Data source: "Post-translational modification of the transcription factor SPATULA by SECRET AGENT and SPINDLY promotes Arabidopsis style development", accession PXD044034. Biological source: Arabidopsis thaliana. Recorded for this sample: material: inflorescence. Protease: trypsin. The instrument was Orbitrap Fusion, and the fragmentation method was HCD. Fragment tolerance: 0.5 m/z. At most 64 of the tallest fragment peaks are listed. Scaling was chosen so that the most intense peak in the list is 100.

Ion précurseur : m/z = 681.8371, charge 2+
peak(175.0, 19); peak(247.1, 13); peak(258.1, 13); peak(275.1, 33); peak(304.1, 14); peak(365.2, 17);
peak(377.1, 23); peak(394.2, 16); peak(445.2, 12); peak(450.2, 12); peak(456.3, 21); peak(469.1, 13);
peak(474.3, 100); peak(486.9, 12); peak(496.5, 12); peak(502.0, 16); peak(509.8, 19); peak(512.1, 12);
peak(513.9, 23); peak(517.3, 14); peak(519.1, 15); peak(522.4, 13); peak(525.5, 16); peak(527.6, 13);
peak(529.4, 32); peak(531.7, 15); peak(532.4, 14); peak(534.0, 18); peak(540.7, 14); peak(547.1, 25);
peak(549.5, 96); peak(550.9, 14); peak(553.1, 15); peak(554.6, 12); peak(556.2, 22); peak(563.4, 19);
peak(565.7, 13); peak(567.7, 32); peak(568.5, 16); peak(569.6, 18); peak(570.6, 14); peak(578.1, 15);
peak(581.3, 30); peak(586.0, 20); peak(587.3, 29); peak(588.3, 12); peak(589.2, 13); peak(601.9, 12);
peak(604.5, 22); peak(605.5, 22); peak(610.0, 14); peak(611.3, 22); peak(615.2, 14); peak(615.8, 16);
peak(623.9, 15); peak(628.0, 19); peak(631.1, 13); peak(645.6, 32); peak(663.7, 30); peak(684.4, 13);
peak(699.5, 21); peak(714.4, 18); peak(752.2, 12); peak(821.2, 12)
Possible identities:
* INHHLHHPPSSS (99%)
Molecular formula: C59H87N21O17
Calculated monoisotopic mass: 1361.6589 Da
Mass error: +0.6 ppm
Explained intensity: 16%
Cleavages seen: 4 of 11
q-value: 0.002
Observed mass: 1361.660 Da
Termini: one end was not made by the enzyme
Order not shown by the fragments: I1-H3, H4-H6, P9-S12
Labelled peaks:
peak(175.0, 19) [?]; peak(247.1, 13) [?]; peak(258.1, 13) [?]; peak(275.1, 33) [?]; peak(304.1, 14) [?]; peak(365.2, 17) [b3];
peak(377.1, 23) [y4]; peak(394.2, 16) [?]; peak(445.2, 12) [?]; peak(450.2, 12) [?]; peak(456.3, 21) [y5-H2O]; peak(469.1, 13) [?];
peak(474.3, 100) [y5]; peak(486.9, 12) [?]; peak(496.5, 12) [?]; peak(502.0, 16) [?]; peak(509.8, 19) [?]; peak(512.1, 12) [?];
peak(513.9, 23) [?]; peak(517.3, 14) [?]; peak(519.1, 15) [?]; peak(522.4, 13) [?]; peak(525.5, 16) [?]; peak(527.6, 13) [?];
peak(529.4, 32) [?]; peak(531.7, 15) [?]; peak(532.4, 14) [?]; peak(534.0, 18) [?]; peak(540.7, 14) [?]; peak(547.1, 25) [?];
peak(549.5, 96) [?]; peak(550.9, 14) [?]; peak(553.1, 15) [?]; peak(554.6, 12) [?]; peak(556.2, 22) [?]; peak(563.4, 19) [?];
peak(565.7, 13) [?]; peak(567.7, 32) [?]; peak(568.5, 16) [?]; peak(569.6, 18) [?]; peak(570.6, 14) [?]; peak(578.1, 15) [?];
peak(581.3, 30) [?]; peak(586.0, 20) [?]; peak(587.3, 29) [a5]; peak(588.3, 12) [?]; peak(589.2, 13) [?]; peak(601.9, 12) [?];
peak(604.5, 22) [?]; peak(605.5, 22) [?]; peak(610.0, 14) [?]; peak(611.3, 22) [y6]; peak(615.2, 14) [?]; peak(615.8, 16) [?];
peak(623.9, 15) [?]; peak(628.0, 19) [?]; peak(631.1, 13) [?]; peak(645.6, 32) [?]; peak(663.7, 30) [?]; peak(684.4, 13) [?];
peak(699.5, 21) [?]; peak(714.4, 18) [?]; peak(752.2, 12) [?]; peak(821.2, 12) [?]